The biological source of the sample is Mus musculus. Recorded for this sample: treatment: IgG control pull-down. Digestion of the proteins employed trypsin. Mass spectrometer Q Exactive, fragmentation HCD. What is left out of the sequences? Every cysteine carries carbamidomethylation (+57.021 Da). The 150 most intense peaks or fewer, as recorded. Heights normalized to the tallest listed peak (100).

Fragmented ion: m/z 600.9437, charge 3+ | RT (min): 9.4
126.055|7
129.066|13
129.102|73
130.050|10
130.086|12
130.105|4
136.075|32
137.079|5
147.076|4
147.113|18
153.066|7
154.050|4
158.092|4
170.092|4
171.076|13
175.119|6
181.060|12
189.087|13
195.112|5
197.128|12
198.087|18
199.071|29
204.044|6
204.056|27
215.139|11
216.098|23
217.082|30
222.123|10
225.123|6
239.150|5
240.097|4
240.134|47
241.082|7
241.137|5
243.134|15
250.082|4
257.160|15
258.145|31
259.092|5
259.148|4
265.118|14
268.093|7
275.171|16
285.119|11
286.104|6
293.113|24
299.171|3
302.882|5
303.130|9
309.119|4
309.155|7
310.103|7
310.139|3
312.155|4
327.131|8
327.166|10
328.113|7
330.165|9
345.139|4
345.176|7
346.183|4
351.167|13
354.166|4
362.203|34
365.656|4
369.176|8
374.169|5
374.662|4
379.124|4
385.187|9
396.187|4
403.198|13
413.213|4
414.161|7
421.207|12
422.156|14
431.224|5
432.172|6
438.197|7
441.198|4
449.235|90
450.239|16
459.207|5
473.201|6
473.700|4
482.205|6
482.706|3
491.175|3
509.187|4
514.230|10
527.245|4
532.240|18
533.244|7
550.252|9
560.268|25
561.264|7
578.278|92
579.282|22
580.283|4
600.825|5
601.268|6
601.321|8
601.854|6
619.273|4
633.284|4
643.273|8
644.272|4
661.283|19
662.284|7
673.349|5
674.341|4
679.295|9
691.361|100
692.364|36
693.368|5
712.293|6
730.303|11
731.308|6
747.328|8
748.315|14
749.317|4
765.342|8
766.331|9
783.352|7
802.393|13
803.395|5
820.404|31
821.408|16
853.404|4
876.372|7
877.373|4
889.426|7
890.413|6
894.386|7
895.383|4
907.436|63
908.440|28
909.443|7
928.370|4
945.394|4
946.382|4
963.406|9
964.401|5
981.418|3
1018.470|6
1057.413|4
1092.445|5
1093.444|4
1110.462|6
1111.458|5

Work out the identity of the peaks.
147.11 y1 | 275.17 y2 | 362.20 y3 | 449.24 y4 | 225.12 y4^2 | 578.28 y5 | 691.36 y6 | 820.40 y7 | 907.44 y8 | 258.15 b2 | 421.21 b3 | 550.25 b4 | 679.30 b5 | 766.33 b6 | 894.39 b7 | 981.42 b8 | 1110.46 b9 | 129.10 y1-18 | 130.09 y1-17 | 257.16 y2-18 | 345.18 y3-17 | 431.22 y4-18 | 560.27 y5-18 | 673.35 y6-18 | 674.34 y6-17 | 802.39 y7-18 | 889.43 y8-18 | 890.41 y8-17 | 1018.47 y9-17 | 240.13 b2-18 | 403.20 b3-18 | 532.24 b4-18 | 661.28 b5-18 | 748.32 b6-18 | 374.66 b6-18^2 | 876.37 b7-18 | 963.41 b8-18 | 482.21 b8-18^2 | 1092.45 b9-18 | 189.09 internal-ES-28 | 198.09 internal-SQ-18 | 199.07 internal-ES-18 | 215.14 internal-EL-28 | 216.10 internal-SQ | 217.08 internal-ES | 241.08 internal-EE-18 | 243.13 internal-EL | 259.09 internal-EE | 265.12 internal-YE-28 | 285.12 internal-SQS-18 | 293.11 internal-YE | 303.13 internal-SQS | 312.16 internal-SEL-18 | 327.13 internal-ESQ-18 | 330.17 internal-SEL | 345.14 internal-ESQ | 422.16 internal-YEE | 432.17 internal-ESQS | 459.21 internal-SELE | 509.19 internal-YEES | 136.08 imm(Y) | 130.11 y1-18 isotope | 137.08 imm(Y) isotope | 241.14 b2-18 isotope | 259.15 b2 isotope | 450.24 y4 isotope | 482.71 b8-18^2 isotope | 533.24 b4-18 isotope | 579.28 y5 isotope | 580.28 y5 2nd isotope | 662.28 b5-18 isotope | 692.36 y6 isotope | 693.37 y6 2nd isotope | 749.32 b6-18 isotope | 803.40 y7-18 isotope | 821.41 y7 isotope | 877.37 b7-18 isotope | 895.38 b7 isotope | 908.44 y8 isotope | 909.44 y8 2nd isotope | 964.40 b8-18 isotope | 1093.44 b9-18 isotope | 1111.46 b9 isotope

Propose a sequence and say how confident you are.
Q[Deamidated]KYEESQSELESSQK (95%)

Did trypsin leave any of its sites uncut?
Yes, 1: after K2.

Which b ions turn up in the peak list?
b2, b3, b4, b5, b6, b7, b8 and b9.

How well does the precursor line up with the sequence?
Taking 600.9426 as the calculated m/z, the error equals +1.7 ppm.

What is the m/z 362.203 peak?
Ion y3 is the peak at m/z 362.203: the last 3 residues (SQK), charge 1+.